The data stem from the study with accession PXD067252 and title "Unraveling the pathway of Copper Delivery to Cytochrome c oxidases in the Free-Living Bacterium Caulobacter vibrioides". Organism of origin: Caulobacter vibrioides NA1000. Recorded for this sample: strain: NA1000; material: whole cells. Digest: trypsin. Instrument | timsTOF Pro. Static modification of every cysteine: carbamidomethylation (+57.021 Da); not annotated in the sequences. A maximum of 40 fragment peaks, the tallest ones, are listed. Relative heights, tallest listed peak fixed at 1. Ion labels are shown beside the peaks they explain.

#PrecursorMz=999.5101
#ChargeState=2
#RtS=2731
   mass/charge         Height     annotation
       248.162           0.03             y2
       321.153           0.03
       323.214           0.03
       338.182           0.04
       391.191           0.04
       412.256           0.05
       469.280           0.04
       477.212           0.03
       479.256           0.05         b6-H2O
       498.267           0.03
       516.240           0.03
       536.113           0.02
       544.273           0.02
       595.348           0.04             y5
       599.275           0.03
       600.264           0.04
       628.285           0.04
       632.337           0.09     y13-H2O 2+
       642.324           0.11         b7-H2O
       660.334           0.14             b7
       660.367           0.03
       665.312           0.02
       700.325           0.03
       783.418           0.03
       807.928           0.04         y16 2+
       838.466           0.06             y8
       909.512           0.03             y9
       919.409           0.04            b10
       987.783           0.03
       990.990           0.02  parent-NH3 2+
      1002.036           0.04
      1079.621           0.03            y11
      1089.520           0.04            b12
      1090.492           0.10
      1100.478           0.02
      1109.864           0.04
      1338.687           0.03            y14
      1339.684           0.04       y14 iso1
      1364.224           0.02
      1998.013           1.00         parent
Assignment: GPASALYGSDGLAGSVSFITK, 90%
Formula: C89H140N22O30; Calculated mass: 1997.0106 Da; Precursor error: -2.5 ppm; Explained intensity: 68%; Taxon: Caulobacter vibrioides; Precursor neutral mass: 1997.006 Da; Order not shown by the fragments: G1-A5, L6-Y7, G8-D10, G11-L12, G14-V16, S17-I19, T20-K21